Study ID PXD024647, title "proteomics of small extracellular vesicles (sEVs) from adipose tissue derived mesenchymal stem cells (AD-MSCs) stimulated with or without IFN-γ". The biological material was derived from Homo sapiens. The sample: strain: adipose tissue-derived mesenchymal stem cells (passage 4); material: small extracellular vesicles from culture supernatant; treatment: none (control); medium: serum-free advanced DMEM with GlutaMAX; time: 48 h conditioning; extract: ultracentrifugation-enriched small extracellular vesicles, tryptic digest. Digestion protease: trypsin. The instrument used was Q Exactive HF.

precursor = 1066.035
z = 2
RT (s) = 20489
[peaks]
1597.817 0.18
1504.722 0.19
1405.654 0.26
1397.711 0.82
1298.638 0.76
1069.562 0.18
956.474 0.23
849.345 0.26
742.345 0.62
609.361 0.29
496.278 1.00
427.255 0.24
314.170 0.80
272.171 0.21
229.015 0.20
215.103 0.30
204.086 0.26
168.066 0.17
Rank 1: none found
Precursor neutral mass: 2130.055 Da